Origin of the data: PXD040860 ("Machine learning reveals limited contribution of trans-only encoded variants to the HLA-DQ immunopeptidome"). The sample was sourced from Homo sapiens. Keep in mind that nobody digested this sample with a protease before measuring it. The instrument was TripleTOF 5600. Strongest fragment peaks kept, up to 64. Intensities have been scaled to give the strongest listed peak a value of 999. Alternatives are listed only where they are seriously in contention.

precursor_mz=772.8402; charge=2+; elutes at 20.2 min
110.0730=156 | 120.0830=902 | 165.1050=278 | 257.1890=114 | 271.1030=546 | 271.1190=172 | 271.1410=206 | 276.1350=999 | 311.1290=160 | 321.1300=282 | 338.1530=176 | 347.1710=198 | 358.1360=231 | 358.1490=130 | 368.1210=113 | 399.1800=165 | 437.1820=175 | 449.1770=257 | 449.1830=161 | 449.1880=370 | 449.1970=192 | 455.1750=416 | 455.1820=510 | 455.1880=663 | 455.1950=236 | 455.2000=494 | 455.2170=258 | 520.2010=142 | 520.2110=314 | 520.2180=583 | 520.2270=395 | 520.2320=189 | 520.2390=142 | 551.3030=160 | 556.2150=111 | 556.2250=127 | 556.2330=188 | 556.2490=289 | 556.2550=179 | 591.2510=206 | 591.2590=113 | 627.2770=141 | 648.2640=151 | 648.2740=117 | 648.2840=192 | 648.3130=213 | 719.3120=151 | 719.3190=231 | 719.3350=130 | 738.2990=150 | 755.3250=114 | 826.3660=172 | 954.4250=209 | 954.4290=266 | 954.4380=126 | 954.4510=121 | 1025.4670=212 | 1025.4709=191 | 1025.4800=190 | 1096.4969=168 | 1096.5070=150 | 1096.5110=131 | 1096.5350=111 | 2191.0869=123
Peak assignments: 271.1030 [y2], 358.1360 [y3], 455.1880 [y4], 556.2330 [y5], 627.2770 [y6], 755.3250 [y7], 826.3660 [y8], 954.4290 [y10], 1025.4670 [y11], 1096.4969 [y12], 321.1300 [b2], 449.1830 [b3], 520.2180 [b4], 591.2590 [b5], 648.2840 [b6], 719.3190 [b7], 437.1820 [y4-H2O], 738.2990 [y7-NH3], 271.1410 [int(QAA)], 347.1710 [int(FQA)], 110.0730 [Imm-H], 120.0830 [Imm-F]
Putative peptide: (ac)-MFQAAGAAQATPSHD
Chance of being right: 99%
Mods: acetylation on the N-terminus
Formula: C65H97N19O23S
Matched intensity: 39%
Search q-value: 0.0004
Protein: LIM domain-containing protein 2 (LIMD2, Q9BT23)
Observed mass: 1543.666 Da
Order not fixed by the main ion series: M1-F2, H14-D15